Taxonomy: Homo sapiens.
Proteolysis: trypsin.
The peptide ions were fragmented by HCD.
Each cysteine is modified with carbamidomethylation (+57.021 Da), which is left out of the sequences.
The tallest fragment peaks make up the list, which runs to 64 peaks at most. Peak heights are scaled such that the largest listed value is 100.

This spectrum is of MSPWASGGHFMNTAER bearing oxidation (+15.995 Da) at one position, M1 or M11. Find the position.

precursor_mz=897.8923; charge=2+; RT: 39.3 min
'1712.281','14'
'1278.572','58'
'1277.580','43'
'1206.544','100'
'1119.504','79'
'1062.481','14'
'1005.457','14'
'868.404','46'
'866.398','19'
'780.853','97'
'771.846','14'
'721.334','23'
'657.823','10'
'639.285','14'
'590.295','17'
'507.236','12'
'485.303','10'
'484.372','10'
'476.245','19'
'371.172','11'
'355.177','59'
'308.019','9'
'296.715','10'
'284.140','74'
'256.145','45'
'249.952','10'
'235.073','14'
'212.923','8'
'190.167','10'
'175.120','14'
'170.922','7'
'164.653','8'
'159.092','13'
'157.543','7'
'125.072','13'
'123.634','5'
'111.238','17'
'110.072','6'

Ion(s) y14++ at 780.853, y10 at 1119.504 and y11 at 1206.544: match for M1, no match for M11. The modified site is M1, giving M(+15.99)SPWASGGHFMNTAER.

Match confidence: very high
Fragment assignments: 1206.544 = y11, 780.853 = y14++, 1119.504 = y10, 284.140 = internal PW, 355.177 = internal PWA, 1278.572 = y12 iso1, 868.404 = y7, 256.145 = internal PW-CO, 1277.580 = y12, 721.334 = y6, 476.245 = y4, 590.295 = y5, 175.120 = y1, 235.073 = b2, 771.846 = y14-H2O++, 639.285 = y12++, 1005.457 = y8, 1062.481 = y9, 159.092 = immonium W, 371.172 = internal SPW, 110.072 = immonium H